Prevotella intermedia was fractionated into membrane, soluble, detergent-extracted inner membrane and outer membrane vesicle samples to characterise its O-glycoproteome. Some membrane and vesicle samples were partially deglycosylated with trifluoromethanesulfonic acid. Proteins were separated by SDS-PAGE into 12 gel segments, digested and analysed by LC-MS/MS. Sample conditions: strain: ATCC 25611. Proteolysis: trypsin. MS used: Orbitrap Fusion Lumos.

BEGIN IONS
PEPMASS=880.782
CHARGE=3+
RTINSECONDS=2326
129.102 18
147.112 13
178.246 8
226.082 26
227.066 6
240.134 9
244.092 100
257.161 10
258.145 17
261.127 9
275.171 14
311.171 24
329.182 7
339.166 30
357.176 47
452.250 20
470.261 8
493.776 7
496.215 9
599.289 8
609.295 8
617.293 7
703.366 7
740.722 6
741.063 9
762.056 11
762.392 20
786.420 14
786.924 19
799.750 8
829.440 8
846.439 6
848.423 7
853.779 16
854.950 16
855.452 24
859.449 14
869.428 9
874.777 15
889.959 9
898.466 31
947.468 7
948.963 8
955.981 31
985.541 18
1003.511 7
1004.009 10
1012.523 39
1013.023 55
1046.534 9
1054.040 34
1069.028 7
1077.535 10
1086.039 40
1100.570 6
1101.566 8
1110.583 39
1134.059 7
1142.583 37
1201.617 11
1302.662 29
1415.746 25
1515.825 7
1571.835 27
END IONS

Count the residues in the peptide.
Number of residues: 23.

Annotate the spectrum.
147.11 [y1 +K]; 275.17 [y2 +Q]; 829.44 [y7]; 985.54 [y8 +R]; 1100.57 [y9 +D]; 1201.62 [y10 +T]; 1302.66 [y11 +T]; 1415.75 [y12 +I]; 1571.84 [y14 +GV]; 786.42 [y14++]; 854.95 [y15++ +H]; 898.47 [y16++ +S]; 955.98 [y17++ +D]; 1012.52 [y18++ +L]; 1086.04 [y19++ +M[Oxidation]]; 1142.58 [y20++ +L]; 762.06 [y20+++]; 799.75 [y21+++ +I]; 244.09 [b2 +EN]; 357.18 [b3 +I]; 470.26 [b4 +L]; 617.29 [b5 +M[Oxidation]]; 129.10 [y1-H2O]; 257.16 [y2-H2O]; 258.15 [y2-NH3]; 846.44 [y15-NH3++]; 889.96 [y16-NH3++]; 947.47 [y17-NH3++]; 1003.51 [y18-H2O++]; 1004.01 [y18-NH3++]; 1054.04 [y19-CH4SO++]; 1077.54 [y19-NH3++]; 1110.58 [y20-CH4SO++]; 1134.06 [y20-NH3++]; 226.08 [b2-H2O]; 227.07 [b2-NH3]; 339.17 [b3-H2O]; 452.25 [b4-H2O]; 599.29 [b5-H2O]; 329.18 [a3]; 859.45 [p-CH4SO+++]; 874.78 [p-H2O+++]; 261.13 [int(LM[Oxidation])]; 762.39 [y20+++ isotope]; 786.92 [y14++ isotope]; 855.45 [y15++ isotope]; 1013.02 [y18++ isotope]; 1101.57 [y9 isotope]

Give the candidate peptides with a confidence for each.
ENILM[Oxidation]LDSHGVITTDRPNLTEQK - near certain